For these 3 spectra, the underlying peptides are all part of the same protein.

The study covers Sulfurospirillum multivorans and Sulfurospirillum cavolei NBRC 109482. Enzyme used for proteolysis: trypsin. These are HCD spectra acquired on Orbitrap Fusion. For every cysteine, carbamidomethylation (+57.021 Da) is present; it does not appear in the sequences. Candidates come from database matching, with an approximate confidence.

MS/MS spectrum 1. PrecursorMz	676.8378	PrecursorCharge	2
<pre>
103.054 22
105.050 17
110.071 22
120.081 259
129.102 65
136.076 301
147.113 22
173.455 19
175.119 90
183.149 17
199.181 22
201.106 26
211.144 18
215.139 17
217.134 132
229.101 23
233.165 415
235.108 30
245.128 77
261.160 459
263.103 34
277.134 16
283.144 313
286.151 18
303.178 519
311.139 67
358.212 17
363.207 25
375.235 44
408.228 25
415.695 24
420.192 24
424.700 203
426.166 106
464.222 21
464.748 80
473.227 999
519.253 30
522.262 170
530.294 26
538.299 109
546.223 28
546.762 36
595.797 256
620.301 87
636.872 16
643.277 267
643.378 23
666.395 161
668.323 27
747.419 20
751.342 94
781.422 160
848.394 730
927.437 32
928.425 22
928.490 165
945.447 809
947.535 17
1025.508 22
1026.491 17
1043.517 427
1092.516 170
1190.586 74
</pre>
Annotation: 120.081 is immonium F, 175.119 is y_1+, 201.106 is int PM-CO, 217.134 is int FP-CO, 229.101 is int PM, 233.165 is a_2+, 245.128 is int FP, 261.160 is b_2+, 286.151 is y_2-NH3+, 303.178 is y_2+, 408.228 is b_3+, 415.695 is y_7-H2O++, 424.700 is y_7++, 464.222 is y_8-H2O++, 473.227 is y_8++, 519.253 is y_4+, 546.223 is int PMTTD, 546.762 is y_9++, 620.301 is y_5+, 643.277 is int PPMTTD, 668.323 is p-NH3++, 751.342 is y_6+, 848.394 is y_7+, 927.437 is y_8-H2O+, 928.425 is y_8-NH3+, 945.447 is y_8+, 1092.516 is y_9+
Possible sequences:
#1 LFFPPMTTDQR | 0.98

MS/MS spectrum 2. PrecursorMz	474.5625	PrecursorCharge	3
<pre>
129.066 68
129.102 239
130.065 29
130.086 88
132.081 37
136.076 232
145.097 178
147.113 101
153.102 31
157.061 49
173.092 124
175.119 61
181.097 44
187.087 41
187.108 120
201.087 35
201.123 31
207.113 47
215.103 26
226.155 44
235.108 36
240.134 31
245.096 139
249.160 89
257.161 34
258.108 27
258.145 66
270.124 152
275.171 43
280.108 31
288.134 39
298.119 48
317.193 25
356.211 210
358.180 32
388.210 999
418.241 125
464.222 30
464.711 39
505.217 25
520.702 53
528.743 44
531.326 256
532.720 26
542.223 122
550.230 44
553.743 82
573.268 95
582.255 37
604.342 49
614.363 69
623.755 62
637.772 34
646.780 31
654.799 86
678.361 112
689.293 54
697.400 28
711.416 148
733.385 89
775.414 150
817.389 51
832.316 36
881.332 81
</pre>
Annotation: 129.102 is y_1-H2O+, 130.086 is y_1-NH3+, 136.076 is immonium Y, 147.113 is y_1+, 249.160 is a_2+, 258.145 is y_2-H2O+, 464.222 is y_7-H2O++, 464.711 is y_7-NH3++, 528.743 is y_8-H2O++, 573.268 is y_9++, 654.799 is y_10++, 689.293 is y_5+, 733.385 is b_6+, 817.389 is y_6+
Possible sequences:
#1 IYAEQKEHM[+15.9949]EK | 0.99

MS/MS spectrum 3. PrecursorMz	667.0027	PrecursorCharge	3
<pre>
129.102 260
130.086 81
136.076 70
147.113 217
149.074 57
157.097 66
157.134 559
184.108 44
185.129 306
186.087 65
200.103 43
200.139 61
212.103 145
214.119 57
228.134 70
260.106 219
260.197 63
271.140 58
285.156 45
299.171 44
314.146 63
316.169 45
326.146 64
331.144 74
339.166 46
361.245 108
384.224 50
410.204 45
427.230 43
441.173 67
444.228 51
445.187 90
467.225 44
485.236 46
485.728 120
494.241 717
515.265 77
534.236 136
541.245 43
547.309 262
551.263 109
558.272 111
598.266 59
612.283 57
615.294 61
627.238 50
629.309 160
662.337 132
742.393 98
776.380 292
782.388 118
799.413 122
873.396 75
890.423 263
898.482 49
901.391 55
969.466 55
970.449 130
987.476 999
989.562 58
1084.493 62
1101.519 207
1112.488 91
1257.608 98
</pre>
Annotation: 129.102 is y_1-H2O+, 130.086 is y_1-NH3+, 147.113 is y_1+, 157.097 is int GV, 157.134 is a_2+, 184.108 is int NP-CO, 185.129 is b_2+, 186.087 is int AN, 200.103 is int QA, 200.139 is int NI-CO, 212.103 is int NP, 214.119 is int VN, 228.134 is int NI, 260.106 is int MQ, 260.197 is y_2+, 271.140 is int GVN, 285.156 is int NIG, 299.171 is int ANI, 314.146 is int QAN, 316.169 is b_3+, 326.146 is int NPN, 331.144 is int MQA, 361.245 is y_3+, 384.224 is int NIGV, 427.230 is int QANI, 441.173 is int PNND, 444.228 is b_4+, 445.187 is int MQAN, 485.236 is y_9-H2O++, 485.728 is y_9-NH3++, 494.241 is y_9++, 515.265 is b_5+, 547.309 is y_5+, 551.263 is y_10++, 612.283 is b_6-NH3+, 627.238 is int PNNDGE, 629.309 is b_6+, 662.337 is y_6+, 742.393 is b_7+, 776.380 is y_7+, 782.388 is b_8-NH3+, 799.413 is b_8+, 873.396 is y_8-NH3+, 890.423 is y_8+, 898.482 is b_9+, 969.466 is y_9-H2O+, 970.449 is y_9-NH3+, 987.476 is y_9+, 1084.493 is y_10-NH3+, 1101.519 is y_10+, 1257.608 is y_12+
Possible sequences:
#1 AIMQANIGVNPNNDGETIK | 0.99

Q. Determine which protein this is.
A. Ribosome-recycling factor (frr, A0AA86AQA5, Sulfurospirillum multivorans).

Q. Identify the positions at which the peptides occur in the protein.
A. IYAEQKEHMEK (6-16), AIMQANIGVNPNNDGETIK (82-100), LFFPPMTTDQR (101-111).

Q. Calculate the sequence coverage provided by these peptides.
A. They cover 41 of 186 residues (22%).